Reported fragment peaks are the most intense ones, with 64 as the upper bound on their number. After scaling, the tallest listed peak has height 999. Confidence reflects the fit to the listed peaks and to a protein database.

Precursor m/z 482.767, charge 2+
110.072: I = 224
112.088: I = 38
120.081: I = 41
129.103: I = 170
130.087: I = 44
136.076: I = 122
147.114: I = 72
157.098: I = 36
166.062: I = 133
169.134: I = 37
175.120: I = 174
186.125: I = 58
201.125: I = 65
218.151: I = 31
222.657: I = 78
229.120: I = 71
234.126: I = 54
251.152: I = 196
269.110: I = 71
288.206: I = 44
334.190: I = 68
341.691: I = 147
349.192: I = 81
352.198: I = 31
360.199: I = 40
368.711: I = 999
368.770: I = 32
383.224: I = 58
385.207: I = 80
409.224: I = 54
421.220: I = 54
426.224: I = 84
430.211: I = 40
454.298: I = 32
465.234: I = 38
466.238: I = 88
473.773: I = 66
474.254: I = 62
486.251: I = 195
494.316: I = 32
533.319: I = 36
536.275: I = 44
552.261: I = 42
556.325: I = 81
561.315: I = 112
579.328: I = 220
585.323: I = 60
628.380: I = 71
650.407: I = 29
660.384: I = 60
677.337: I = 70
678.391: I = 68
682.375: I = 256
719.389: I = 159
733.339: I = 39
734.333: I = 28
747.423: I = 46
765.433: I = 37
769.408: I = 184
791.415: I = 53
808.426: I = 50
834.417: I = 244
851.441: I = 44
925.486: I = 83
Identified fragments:
- Imm-R-NH3, 112.088
- Imm-Y, 136.076
- y1, 175.120
- a2, 201.125
- b2, 229.120
- y2, 288.206
- y5-NH3++, 360.199
- y5++, 368.711
- y6++, 426.224
- parent-NH3++, 474.254
- y4-NH3, 556.325
- y5-NH3, 719.389
- y6-NH3, 834.417
- y6, 851.441
Best match: LDYERLR 0.85; alternatively something else 0.15
Modifications: none
Matched intensity: 36%
From protein: D-tagatose-1,6-bisphosphate aldolase subunit GatY (DEACI_0378, A0A8S0WVP0)
Protein positions: 189-195
Protein's organism: Acididesulfobacillus acetoxydans
Observed mass: 963.519 Da
Order not fixed by the main ion series: Y3-R5
Likely also present: IHTGIGVSPVHMAK (3+), giving y1 147.114, y2 218.151, b2 251.152, y3 349.192, b3 352.198, b4 409.224, y4 486.251, b6 579.328, y5 585.323, y6 682.375, b8 765.433, y7 769.408

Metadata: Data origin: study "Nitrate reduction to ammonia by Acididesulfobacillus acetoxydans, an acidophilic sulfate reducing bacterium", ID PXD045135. Biological source: Acididesulfobacillus acetoxydans. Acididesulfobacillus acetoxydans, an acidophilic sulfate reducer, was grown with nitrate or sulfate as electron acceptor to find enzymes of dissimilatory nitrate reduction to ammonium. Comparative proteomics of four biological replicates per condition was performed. Sample conditions: strain: DSM 29876; material: cells; medium: anoxic basal medium with glycerol and yeast extract; time: mid-exponential phase; treatment: nitrate as electron acceptor (20 mM nitrate). The peptides come from proteins digested with trypsin. Spectra from Orbitrap Exploris 480, fragmentation method HCD.